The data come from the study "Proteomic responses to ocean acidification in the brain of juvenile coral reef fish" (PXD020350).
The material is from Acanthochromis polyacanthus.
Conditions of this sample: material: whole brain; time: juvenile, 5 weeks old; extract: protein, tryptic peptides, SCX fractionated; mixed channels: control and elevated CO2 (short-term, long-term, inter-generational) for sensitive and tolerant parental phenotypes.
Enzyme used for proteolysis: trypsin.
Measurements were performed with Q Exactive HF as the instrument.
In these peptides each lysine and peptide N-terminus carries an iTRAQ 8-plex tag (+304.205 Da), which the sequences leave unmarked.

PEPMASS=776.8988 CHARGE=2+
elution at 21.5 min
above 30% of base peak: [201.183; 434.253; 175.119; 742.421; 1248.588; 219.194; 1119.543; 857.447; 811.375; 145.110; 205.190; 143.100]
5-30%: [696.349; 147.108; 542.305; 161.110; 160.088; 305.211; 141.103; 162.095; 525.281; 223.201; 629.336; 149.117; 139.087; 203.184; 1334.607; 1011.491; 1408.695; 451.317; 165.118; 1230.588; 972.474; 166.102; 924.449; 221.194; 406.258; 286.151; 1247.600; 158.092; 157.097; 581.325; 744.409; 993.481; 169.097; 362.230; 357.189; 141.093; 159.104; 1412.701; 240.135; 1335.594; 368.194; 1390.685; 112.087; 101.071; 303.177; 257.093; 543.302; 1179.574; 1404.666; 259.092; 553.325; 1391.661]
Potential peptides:
* EFDDLSPAAQR, probability 99%
Elemental formula: C60[13C]7H105N18[15N]O23
Calculated monoisotopic mass: 1551.7836 Da
Error: -0.3 ppm
Matched intensity: 48%
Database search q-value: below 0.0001
Neutral mass: 1551.783 Da
What each peak is: 175.119 y1 +R | 303.177 y2 +Q | 542.305 y5 +PAA | 629.336 y6 +S | 742.421 y7 +L | 857.447 y8 +D | 972.474 y9 +D | 1119.543 y10 +F | 434.253 b1 +E | 581.325 b2 +F | 696.349 b3 +D | 811.375 b4 +D | 1011.491 b6 +LS | 1179.574 b8 +PA | 158.092 y1-NH3 | 286.151 y2-NH3 | 357.189 y3-NH3 | 525.281 y5-NH3 | 993.481 b6-H2O | 406.258 a1 | 553.325 a2 | 141.103 internal-PA-CO | 169.097 internal-PA | 240.135 internal-PAA | 368.194 internal-PAAQ | 101.071 Imm-Q | 112.087 Imm-R-NH3 | 305.211 tag ion